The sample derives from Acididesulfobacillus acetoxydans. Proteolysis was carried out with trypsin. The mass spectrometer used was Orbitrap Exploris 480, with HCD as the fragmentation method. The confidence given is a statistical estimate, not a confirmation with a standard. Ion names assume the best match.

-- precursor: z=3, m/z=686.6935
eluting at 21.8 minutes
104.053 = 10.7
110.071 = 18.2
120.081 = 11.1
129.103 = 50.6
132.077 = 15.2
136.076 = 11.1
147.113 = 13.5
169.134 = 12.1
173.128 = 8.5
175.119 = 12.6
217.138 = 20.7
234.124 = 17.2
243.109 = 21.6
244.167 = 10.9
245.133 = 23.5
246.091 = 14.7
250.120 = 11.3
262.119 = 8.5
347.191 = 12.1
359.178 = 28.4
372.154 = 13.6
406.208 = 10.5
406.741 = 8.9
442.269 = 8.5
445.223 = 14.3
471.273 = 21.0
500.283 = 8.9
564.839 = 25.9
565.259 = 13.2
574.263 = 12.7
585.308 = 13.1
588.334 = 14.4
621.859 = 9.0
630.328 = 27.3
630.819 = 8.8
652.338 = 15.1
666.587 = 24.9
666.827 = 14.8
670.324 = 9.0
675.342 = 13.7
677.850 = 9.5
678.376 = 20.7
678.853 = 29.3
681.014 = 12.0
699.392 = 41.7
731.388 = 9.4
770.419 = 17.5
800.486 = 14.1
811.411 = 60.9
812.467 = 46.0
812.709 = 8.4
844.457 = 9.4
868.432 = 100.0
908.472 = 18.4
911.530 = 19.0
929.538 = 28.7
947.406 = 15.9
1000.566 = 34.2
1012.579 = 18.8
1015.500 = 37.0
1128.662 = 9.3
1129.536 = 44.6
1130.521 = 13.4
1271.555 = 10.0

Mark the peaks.
129.103 (y1-H2O), 812.467 (y8), 699.392 (y7), 243.109 (b2), 911.530 (y9), 1012.579 (y10), 908.472 (y17^2+), 110.071 (H immonium), 770.419 (y15^2+), 947.406 (b8), 372.154 (b3), 147.113 (y1), 565.259 (b10-H2O^2+), 574.263 (b10^2+), 681.014 (precursor-NH3^3+), 120.081 (F immonium), 406.741 (y8^2+)

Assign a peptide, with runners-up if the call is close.
NQEFHSGFVTVIGRPNAGK
Est. probability: 99%
Other contenders: none
Probable second peptide in the scan: LMNFGPENPQAR [z=2] - 175.119 (y1), 245.133 (b2), 585.308 (y5), 811.411 (y7), 868.432 (y8), 1015.500 (y9), 1129.536 (y10)